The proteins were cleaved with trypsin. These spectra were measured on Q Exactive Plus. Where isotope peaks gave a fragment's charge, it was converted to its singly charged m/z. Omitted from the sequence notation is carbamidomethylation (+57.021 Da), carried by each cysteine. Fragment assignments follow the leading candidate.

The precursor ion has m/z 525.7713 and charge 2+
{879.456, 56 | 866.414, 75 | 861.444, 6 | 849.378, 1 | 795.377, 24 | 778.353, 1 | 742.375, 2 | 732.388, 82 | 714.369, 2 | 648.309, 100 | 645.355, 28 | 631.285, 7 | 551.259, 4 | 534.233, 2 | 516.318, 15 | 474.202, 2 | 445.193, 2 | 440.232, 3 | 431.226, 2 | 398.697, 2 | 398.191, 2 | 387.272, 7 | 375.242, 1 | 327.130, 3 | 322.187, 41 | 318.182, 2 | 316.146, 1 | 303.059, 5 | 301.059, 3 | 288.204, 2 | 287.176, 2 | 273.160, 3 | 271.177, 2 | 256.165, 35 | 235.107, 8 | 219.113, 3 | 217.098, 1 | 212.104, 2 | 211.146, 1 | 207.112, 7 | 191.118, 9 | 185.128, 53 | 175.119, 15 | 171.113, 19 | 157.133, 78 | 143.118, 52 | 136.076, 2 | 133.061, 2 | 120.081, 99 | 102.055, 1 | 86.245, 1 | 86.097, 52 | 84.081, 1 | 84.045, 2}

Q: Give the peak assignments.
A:
  175.12 y1 +R
  322.19 y2 +F
  551.26 y4 +ND
  648.31 y5 +P
  795.38 y6 +F
  398.19 y6++
  866.41 y7 +A
  185.13 b2 +AI
  256.17 b3 +A
  534.23 y4-NH3
  631.29 y5-NH3
  316.15 y5-NH3++
  778.35 y6-NH3
  157.13 a2
  191.12 int AF-CO
  212.10 int PN
  219.11 int AF
  327.13 int PND
  86.10 imm(L/I)
  120.08 imm(F)
  398.70 y6++ isotope

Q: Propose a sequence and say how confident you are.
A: {"AIAFPNDFR": "99%"}

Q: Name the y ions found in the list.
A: y1, y2, y4, y5, y6 and y7.

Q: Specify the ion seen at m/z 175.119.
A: The identity of the m/z 175.119 peak is y1: the last residue (R), charge 1+.